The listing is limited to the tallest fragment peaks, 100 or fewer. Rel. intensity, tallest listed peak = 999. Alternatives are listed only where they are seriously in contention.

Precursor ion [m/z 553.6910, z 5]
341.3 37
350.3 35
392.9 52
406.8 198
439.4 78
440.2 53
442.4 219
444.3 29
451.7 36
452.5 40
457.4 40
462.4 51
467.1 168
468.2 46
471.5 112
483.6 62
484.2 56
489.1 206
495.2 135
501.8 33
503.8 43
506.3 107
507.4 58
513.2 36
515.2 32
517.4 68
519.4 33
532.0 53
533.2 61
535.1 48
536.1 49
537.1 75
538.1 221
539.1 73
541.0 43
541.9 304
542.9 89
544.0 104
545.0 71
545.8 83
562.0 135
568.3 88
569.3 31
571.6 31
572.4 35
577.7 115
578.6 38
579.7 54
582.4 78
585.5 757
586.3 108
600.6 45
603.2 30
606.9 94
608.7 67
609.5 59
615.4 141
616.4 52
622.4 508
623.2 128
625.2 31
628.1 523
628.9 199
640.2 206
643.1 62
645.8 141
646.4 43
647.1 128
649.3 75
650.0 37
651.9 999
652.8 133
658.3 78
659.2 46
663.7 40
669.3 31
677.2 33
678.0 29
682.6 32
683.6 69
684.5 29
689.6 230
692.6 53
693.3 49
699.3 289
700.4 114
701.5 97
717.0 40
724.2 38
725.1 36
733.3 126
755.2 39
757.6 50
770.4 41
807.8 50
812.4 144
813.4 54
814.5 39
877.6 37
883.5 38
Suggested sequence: LGK[+42.0106]VQMLAQAAEEHPLHGGTGIAHTR [75%] or [+42.0106]-LGKVQMLAQAAEEHPLHGGTGIAHTR [20%]
The peaks do not settle the modification site.
Fragment matches (best match): 406.8 is b7^2+ or y8^2+, 442.4 is b8^2+, 467.1 is y4-NH3, 468.2 is y4-NH3 13C, 484.2 is y4, 506.3 is b9^2+, 538.1 is y15^3+, 541.9 is b10^2+, 568.3 is b5, 569.3 is b5 13C, 585.5 is y17^3+, 628.1 is y18^3+, 651.9 is y19^3+ or b18^3+, 689.6 is y20^3+, 699.3 is b6, 700.4 is b6 13C, 812.4 is y8 or b7, 883.5 is b8

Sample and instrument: enzyme=trypsin. Mass spectrometer: LTQ Orbitrap Elite. Fragmentation method: CID. MS2 resolution: low (0.5 m/z tolerance).